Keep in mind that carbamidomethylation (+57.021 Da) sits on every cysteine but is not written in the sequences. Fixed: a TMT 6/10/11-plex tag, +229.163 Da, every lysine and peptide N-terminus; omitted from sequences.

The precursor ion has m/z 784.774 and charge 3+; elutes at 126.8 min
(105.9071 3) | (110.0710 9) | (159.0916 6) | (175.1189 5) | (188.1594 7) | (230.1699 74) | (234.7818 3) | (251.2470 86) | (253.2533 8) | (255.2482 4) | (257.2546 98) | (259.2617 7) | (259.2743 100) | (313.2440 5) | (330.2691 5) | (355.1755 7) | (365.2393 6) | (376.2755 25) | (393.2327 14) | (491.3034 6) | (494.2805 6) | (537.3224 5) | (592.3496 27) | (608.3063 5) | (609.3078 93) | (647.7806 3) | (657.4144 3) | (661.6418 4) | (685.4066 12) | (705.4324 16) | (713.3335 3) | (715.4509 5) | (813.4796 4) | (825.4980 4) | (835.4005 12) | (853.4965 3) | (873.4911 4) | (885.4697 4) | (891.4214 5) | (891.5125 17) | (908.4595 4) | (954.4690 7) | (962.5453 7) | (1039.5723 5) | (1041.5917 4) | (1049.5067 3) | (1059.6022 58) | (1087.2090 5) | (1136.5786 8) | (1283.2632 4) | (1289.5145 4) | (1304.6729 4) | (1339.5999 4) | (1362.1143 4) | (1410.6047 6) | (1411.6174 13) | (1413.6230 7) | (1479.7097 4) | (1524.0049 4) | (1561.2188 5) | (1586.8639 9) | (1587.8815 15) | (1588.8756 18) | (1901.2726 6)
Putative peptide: YTDPETKPAWITDK
How sure: 0.99
Lower-ranked matches: none close
Molecular formula: C100[13C]12H173N20[15N]3O31 | Theoretical neutral mass: 2351.2981 Da | Share of listed intensity explained: 43% | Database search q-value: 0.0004 | Precursor neutral mass: 2351.300 Da
Ion assignments:
mz,ion
376.2755,y1+
491.3034,y2+
592.3496,y3+
705.4324,y4+
891.5125,y5+
962.5453,y6+
1059.6022,y7+
393.2327,b1+
494.2805,b2+
609.3078,b3+
835.4005,b5+
1041.5917,y7-H2O+
365.2393,a1+
355.1755,PAW internal
685.4066,PETK internal
853.4965,PETKPA internal
159.0916,immonium W
230.1699,cleaved tag

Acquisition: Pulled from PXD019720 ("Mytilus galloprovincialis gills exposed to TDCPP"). Sample species: Mytilus galloprovincialis. Sample conditions: run type: fraction series; material: gills; mixed conditions: control, solvent control (acetone) and TDCPP 10 µg/L at 7 and 28 days; extract: high pH reversed-phase peptide fraction; fraction: fraction 5. The enzyme used for digestion was trypsin. These spectra were measured on LTQ Orbitrap Elite.